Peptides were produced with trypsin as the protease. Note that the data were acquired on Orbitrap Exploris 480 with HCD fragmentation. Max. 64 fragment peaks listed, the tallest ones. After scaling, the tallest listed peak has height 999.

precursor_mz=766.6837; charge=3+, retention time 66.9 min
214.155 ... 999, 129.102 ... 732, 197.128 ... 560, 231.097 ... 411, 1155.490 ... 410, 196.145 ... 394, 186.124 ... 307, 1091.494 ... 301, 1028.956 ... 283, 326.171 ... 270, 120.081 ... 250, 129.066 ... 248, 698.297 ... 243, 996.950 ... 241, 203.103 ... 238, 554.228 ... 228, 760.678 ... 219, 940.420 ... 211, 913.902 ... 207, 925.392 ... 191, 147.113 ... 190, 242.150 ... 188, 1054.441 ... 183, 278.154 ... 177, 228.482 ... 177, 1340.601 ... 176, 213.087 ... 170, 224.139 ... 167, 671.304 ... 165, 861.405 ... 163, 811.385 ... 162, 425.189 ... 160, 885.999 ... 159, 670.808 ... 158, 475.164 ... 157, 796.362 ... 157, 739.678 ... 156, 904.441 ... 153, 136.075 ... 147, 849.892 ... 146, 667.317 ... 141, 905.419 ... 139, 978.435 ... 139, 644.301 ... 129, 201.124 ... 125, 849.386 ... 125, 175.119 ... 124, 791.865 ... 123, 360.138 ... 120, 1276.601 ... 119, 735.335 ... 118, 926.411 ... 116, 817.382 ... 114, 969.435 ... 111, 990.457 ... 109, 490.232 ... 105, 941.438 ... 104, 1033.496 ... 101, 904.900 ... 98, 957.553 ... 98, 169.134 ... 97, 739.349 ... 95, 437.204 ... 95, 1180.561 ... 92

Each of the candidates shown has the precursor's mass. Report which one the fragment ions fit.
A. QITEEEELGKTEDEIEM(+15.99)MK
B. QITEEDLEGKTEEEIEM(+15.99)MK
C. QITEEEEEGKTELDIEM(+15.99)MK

QITEEDLEGKTEEEIEM(+15.99)MK, candidate B. The b and y ion matches total 11 for A, 18 for B and 10 for C.

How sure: 90%
Lower-ranked matches: QITEEDLEGKTEEEIEMM(+15.99)K (confidence 5%)
Fragment annotation (first sequence):
y1-H2O 129.10
y1 147.11
internal-GK 186.12
internal-TE-CO 203.10
internal-TE-H2O 213.09
a2 214.16
b2-H2O 224.14
internal-TE 231.10
b2 242.15
y2 278.15
b3-NH3 326.17
internal-TEE 360.14
y3 425.19
y4-CH4SO 490.23
y4 554.23
y5 667.32
y11++ 670.81
y11++ 13C 671.30
b6-H2O 698.30
y12++ 735.34
precursor-H2O+++ 760.68
y13++ 791.87
y6 796.36
b7-H2O 811.39
y14-CH4SO++ 817.38
y14++ 849.39
y14++ 13C 849.89
y7-CH4SO 861.41
y15-H2O++ 904.90
y15++ 913.90
y7 925.39
b8-H2O 940.42
y16-H2O++ 969.44
y16++ 978.44
y17-CH4SO++ 996.95
y17++ 1028.96
y8 1054.44
y9-CH4SO 1091.49
y9 1155.49
y11 1340.60